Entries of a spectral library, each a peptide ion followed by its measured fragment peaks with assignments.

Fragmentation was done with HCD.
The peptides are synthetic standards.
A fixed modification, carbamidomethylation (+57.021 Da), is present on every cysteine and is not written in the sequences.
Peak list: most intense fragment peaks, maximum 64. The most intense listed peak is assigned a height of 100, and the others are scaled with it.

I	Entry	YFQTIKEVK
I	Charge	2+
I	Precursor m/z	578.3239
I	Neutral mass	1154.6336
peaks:
119.049 ... 2;
120.081 ... 41 <imm(F)>;
129.102 ... 33 <y1-H2O>;
130.086 ... 12 <y1-NH3>;
136.076 ... 100 <imm(Y)>;
147.113 ... 18 <y1>;
165.103 ... 6;
187.144 ... 2;
212.103 ... 7 <int. QT-H2O>;
228.171 ... 3 <y2-H2O>;
230.113 ... 5 <int. QT>;
240.134 ... 4 <int. KE-H2O>;
242.187 ... 5 <int. IK>;
246.181 ... 19 <y2>;
258.144 ... 2 <int. KE>;
259.107 ... 2;
276.134 ... 10 <int. FQ>;
283.144 ... 72 <a2>;
311.139 ... 10 <b2>;
325.187 ... 4 <int. QTI-H2O>;
343.197 ... 2 <int. QTI>;
343.235 ... 3 <int. TIK>;
357.214 ... 17 <y3-H2O>;
359.172 ... 4 <int. FQT-H2O>;
371.229 ... 3 <int. IKE>;
375.224 ... 10 <y3>;
377.182 ... 4 <int. FQT>;
385.209 ... 3;
405.248 ... 2;
405.743 ... 2;
414.254 ... 7 <y7-H2O++>;
414.746 ... 8 <y7-NH3++>;
439.197 ... 3 <b3>;
453.282 ... 3;
454.267 ... 6;
472.276 ... 12 <int. TIKE>;
479.275 ... 4;
485.309 ... 3 <y4-H2O>;
496.793 ... 5 <y8++>;
503.319 ... 19 <y4>;
522.233 ... 4 <b4-H2O>;
540.246 ... 3 <b4>;
564.314 ... 5;
565.300 ... 6;
571.345 ... 6;
572.339 ... 2;
582.326 ... 5;
583.310 ... 12;
600.335 ... 5;
616.403 ... 9 <y5>;
654.387 ... 2;
681.394 ... 4;
682.381 ... 6;
699.410 ... 6;
717.451 ... 23 <y6>;
729.397 ... 2;
747.405 ... 4;
810.472 ... 3;
827.500 ... 7 <y7-H2O>;
828.485 ... 14 <y7-NH3>;
845.510 ... 13 <y7>;
846.501 ... 5;
910.467 ... 3 <b7>;
992.579 ... 5 <y8>
//
Certainty: 99%

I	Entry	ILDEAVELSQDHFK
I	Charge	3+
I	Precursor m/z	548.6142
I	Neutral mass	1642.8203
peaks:
199.181 ... 27 <a2>;
227.176 ... 17 <b2>;
245.077 ... 1 <int. DE>;
294.182 ... 1 <y2>;
316.114 ... 3 <int. DEA>;
342.202 ... 2 <b3>;
415.182 ... 2 <int. DEAV>;
429.197 ... 1 <int. LDEA>;
437.725 ... 1 <y7++>;
502.246 ... 1 <y8++>;
542.283 ... 1 <b5>;
542.611 ... 2 <parent-H2O+++>;
544.227 ... 1;
546.267 ... 1 <y4>;
551.781 ... 3 <y9++>;
587.299 ... 5 <y10++>;
651.820 ... 5 <y11++>;
657.309 ... 2;
674.326 ... 1 <y5>;
700.329 ... 3 <y12-H2O++>;
709.334 ... 100 <y12++>;
756.873 ... 1 <y13-H2O++>;
761.359 ... 5 <y6>;
765.876 ... 39 <y13++>;
770.395 ... 2 <b7>;
874.442 ... 3 <y7>;
1003.487 ... 3 <y8>
//
Certainty: 99%

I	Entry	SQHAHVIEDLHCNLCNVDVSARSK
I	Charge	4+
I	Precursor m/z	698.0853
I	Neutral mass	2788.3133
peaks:
110.071 ... 15 <imm(H)>;
120.081 ... 14;
129.102 ... 15 <y1-H2O>;
133.043 ... 12 <imm(C(cam))>;
136.075 ... 9;
171.149 ... 18;
191.117 ... 8;
199.144 ... 13;
209.103 ... 10 <int. HA>;
244.165 ... 8;
324.196 ... 19 <y6++>;
353.156 ... 10 <b3>;
381.709 ... 11 <y7++>;
401.719 ... 10;
403.184 ... 8;
461.282 ... 9 <y4>;
470.258 ... 9;
542.930 ... 10;
548.315 ... 59 <y5>;
552.261 ... 11 <b14+++>;
575.605 ... 8;
591.622 ... 23 <y15+++>;
596.276 ... 10;
598.308 ... 16;
613.613 ... 13;
634.315 ... 11 <b11++>;
644.312 ... 14 <y22++++>;
644.564 ... 15 <y22++++ M+1>;
647.383 ... 41 <y6>;
660.319 ... 13 <b6>;
662.307 ... 8;
676.335 ... 8;
676.644 ... 9 <b17+++>;
685.326 ... 9;
688.835 ... 12;
689.354 ... 16;
689.578 ... 9;
692.025 ... 9;
692.677 ... 15;
693.831 ... 31 <parent-NH3++++>;
694.082 ... 33 <parent-NH3++++ M+1>;
761.855 ... 14 <y13++>;
762.412 ... 100 <y7>;
771.348 ... 17 <b13++>;
785.401 ... 12;
789.378 ... 10 <y20+++>;
805.361 ... 24;
813.064 ... 13 <y21+++>;
827.892 ... 59 <b14++>;
841.404 ... 10;
862.402 ... 10;
898.489 ... 20;
907.906 ... 20 <b15++>;
911.934 ... 14;
912.444 ... 25;
947.456 ... 47;
964.927 ... 62 <b16++>;
966.409 ... 11;
975.520 ... 9 <y9>;
1017.471 ... 17 <b9>;
1064.478 ... 9;
1071.975 ... 20 <b18++>;
1130.556 ... 10 <b10>;
1195.599 ... 10
//
Certainty: 99%

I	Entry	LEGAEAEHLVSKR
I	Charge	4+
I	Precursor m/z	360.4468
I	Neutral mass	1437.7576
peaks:
110.071 ... 21 <imm(H)>;
120.081 ... 15;
129.066 ... 22 <int. GA>;
129.102 ... 25;
130.086 ... 7;
136.076 ... 13;
147.113 ... 12;
169.061 ... 7;
173.092 ... 13 <int. AE-CO>;
173.129 ... 9;
175.119 ... 19 <y1>;
197.128 ... 9;
201.087 ... 16 <int. AE>;
212.103 ... 7;
215.139 ... 45 <a2>;
218.150 ... 6;
233.165 ... 7;
239.637 ... 11;
240.098 ... 6;
240.650 ... 6;
243.134 ... 16 <b2>;
244.165 ... 21;
315.184 ... 9;
323.843 ... 31;
336.677 ... 9;
338.146 ... 6 <int. AEH>;
338.862 ... 64;
343.233 ... 10;
345.718 ... 6;
348.515 ... 6;
350.861 ... 23;
368.537 ... 10;
369.141 ... 5;
370.232 ... 52 <y6++>;
376.219 ... 11;
380.544 ... 14 <y10+++>;
386.212 ... 8;
390.246 ... 24 <y3>;
393.547 ... 5;
399.551 ... 9 <y11+++>;
411.246 ... 6;
417.745 ... 8;
422.736 ... 9;
425.748 ... 17 <y7-H2O++>;
428.262 ... 6;
430.557 ... 9;
434.754 ... 23 <y7++>;
436.561 ... 15;
459.256 ... 13;
466.271 ... 14;
470.272 ... 100 <y8++>;
478.266 ... 8;
480.294 ... 6;
489.314 ... 31 <y4>;
516.780 ... 5;
525.788 ... 80 <y9-H2O++>;
534.793 ... 95 <y9++>;
555.821 ... 6;
570.312 ... 15 <y10++>;
591.279 ... 6;
598.824 ... 14 <y11++>;
602.398 ... 27 <y5>;
688.375 ... 5;
739.457 ... 7 <y6>
//
Certainty: 99%

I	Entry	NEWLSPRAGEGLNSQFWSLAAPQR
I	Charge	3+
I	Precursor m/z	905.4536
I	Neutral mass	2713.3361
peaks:
120.081 ... 12 <imm(F)>;
129.102 ... 12;
130.065 ... 9;
136.076 ... 8;
159.092 ... 58 <imm(W)>;
175.119 ... 14 <y1>;
216.098 ... 32 <a2>;
226.082 ... 17 <b2-H2O>;
226.118 ... 8 <int. PQ>;
244.093 ... 49 <b2>;
284.124 ... 15;
302.134 ... 9;
383.204 ... 11 <y3-NH3>;
387.203 ... 7 <int. WLS>;
400.230 ... 91 <y3>;
430.172 ... 86 <b3>;
471.267 ... 74 <y4>;
542.304 ... 82 <y5>;
543.256 ... 28 <b4>;
630.287 ... 10 <b5>;
655.388 ... 42 <y6>;
742.420 ... 98 <y7>;
756.370 ... 8 <b14++>;
767.036 ... 9;
767.367 ... 30;
820.389 ... 10 <b15++>;
849.410 ... 7;
882.447 ... 8;
883.439 ... 13 <b7>;
885.415 ... 10 <b16-NH3++>;
893.928 ... 23 <b16++>;
899.459 ... 7;
899.776 ... 11 <parent-NH3+++>;
900.460 ... 9;
928.500 ... 100 <y8>;
986.974 ... 8 <b17++>;
987.458 ... 11;
987.972 ... 8;
1010.501 ... 7;
1011.502 ... 8 <b9>;
1021.979 ... 8 <b18-NH3++>;
1030.488 ... 8 <b18++>;
1043.034 ... 37 <y19++>;
1069.534 ... 7;
1075.569 ... 49 <y9>;
1078.029 ... 13 <b19-H2O++>;
1086.550 ... 63 <y20++>;
1097.532 ... 11;
1134.586 ... 9 <y21-NH3++>;
1140.540 ... 10 <b10>;
1141.541 ... 10 <b10 M+1>;
1143.095 ... 45 <y21++>;
1150.052 ... 19;
1150.552 ... 45;
1157.571 ... 8;
1203.630 ... 11 <y10>;
1227.630 ... 7 <y22-NH3++>;
1236.131 ... 32 <y22++>;
1290.658 ... 7 <y11>;
1291.667 ... 10 <y11 M+1>;
1310.650 ... 14 <b12>;
1424.701 ... 8 <b13>;
1425.692 ... 9;
1786.851 ... 9 <b16>
//
Certainty: 99%